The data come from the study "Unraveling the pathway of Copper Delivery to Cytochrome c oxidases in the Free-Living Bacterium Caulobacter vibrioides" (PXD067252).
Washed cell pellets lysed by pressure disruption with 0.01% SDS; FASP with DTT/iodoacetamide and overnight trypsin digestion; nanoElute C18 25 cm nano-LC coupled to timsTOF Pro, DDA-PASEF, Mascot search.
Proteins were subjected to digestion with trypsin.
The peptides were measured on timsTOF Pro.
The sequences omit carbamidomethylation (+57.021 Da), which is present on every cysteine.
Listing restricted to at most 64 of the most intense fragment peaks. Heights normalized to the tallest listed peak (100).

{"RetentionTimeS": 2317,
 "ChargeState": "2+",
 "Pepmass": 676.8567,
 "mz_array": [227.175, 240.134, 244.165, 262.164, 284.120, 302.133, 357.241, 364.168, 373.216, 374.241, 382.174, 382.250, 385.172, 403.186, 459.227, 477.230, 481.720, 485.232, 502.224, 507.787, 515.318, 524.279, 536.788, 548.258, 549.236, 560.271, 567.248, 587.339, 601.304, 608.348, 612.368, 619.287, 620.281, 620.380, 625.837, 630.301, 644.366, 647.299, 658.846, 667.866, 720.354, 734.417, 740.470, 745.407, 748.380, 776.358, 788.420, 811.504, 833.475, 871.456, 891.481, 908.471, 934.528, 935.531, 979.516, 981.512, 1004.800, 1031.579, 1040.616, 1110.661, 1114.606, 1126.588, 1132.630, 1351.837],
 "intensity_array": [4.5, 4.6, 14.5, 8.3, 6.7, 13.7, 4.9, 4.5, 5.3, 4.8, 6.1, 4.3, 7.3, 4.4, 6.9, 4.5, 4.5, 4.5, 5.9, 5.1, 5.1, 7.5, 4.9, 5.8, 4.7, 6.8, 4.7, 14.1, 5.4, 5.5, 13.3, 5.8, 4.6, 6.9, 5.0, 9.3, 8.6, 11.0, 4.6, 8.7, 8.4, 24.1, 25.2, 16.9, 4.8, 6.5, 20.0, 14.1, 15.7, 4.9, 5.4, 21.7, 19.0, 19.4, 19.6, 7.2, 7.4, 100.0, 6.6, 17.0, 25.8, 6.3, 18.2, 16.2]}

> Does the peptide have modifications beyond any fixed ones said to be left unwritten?
The answer is no.

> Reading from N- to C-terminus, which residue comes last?
Lysine, K.

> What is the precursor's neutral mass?
M = (m/z − 1.00728) × 2 = 1351.699 Da.

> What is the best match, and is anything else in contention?
GYTPTVFTELPK
Confidence in the match: 99%
Runners-up: none found

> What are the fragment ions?
1031.579 is y9; 1114.606 is y10-H2O; 734.417 is y6; 935.531 is y8 iso1; 934.528 is y8; 1132.630 is y10; 833.475 is y7; 244.165 is y2; 587.339 is y5; 667.866 is parent-H2O^2; 502.224 is b5-H2O; 601.304 is b6-H2O; 507.787 is y9-NH3^2; 748.380 is b7-H2O
Probable co-eluting peptide: LLFAYTEATVPK [z=2] - 227.175 is b2; 374.241 is b3; 515.318 is y5; 608.348 is b5; 644.366 is y6; 745.407 is y7; 908.471 is y8; 979.516 is y9